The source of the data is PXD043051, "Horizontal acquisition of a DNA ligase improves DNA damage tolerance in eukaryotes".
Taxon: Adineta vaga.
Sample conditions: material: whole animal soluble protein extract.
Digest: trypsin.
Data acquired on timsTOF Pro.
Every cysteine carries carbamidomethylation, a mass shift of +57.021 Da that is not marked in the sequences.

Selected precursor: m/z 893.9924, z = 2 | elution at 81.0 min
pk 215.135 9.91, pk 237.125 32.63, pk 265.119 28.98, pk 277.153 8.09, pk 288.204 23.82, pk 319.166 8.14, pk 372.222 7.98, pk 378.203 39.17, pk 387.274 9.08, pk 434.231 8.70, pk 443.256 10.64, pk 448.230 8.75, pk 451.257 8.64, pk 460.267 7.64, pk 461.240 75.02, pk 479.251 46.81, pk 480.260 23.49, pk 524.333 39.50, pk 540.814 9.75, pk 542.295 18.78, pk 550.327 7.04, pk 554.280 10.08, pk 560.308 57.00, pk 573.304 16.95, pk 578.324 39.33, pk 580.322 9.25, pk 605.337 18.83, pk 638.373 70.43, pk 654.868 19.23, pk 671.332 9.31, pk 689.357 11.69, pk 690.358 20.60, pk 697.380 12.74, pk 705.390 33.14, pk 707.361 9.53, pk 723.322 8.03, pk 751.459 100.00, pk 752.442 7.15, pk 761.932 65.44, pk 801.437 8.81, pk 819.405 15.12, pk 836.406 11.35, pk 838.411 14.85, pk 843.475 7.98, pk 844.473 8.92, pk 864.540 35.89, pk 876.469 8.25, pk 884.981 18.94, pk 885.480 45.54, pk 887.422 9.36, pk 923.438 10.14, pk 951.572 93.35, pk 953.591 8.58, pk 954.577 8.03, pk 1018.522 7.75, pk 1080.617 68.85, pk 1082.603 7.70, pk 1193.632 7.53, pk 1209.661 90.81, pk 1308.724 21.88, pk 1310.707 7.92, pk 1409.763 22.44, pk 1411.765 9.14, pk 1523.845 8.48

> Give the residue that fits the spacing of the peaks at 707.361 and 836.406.
The peaks are 129.045 apart, matching glutamate (E) with residue mass 129.043.

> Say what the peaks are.
y2 at 288.204, y3 at 387.274, y4 at 524.333, y5 at 638.373, y6 at 751.459, y7 at 864.540, y8 at 951.572, y9 at 1080.617, y9(2+) at 540.814, y10 at 1209.661, y10(2+) at 605.337, y11 at 1308.724, y11(2+) at 654.868, y12 at 1409.763, y12(2+) at 705.390, y13(2+) at 761.932, y14(2+) at 843.475, b2 at 265.119, b3 at 378.203, b4 at 479.251, b5 at 578.324, b6 at 707.361, b7 at 836.406, b8 at 923.438, b4-H2O at 461.240, b5-H2O at 560.308, b6-H2O at 689.357, b9-H2O at 1018.522, a2 at 237.125, a4 at 451.257, a5 at 550.327, precursor-H2O(2+) at 884.981, precursor-NH3(2+) at 885.480, internal-YL at 277.153

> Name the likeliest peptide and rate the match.
TYLTVEESILNHVLR (99%)

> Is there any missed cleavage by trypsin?
Missed sites: 0.

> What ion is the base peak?
m/z 751.459 = y6; the last 6 residues (LNHVLR), charge 1+.

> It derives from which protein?
ubiquitinyl hydrolase 1 (EDS130_LOCUS35255, A0A815K6B8, Adineta ricciae), residues 2214 to 2228 (shared; other genes: 2).

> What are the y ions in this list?
y2, y3, y4, y5, y6, y7, y8, y9, y10, y11, y12, y13 and y14.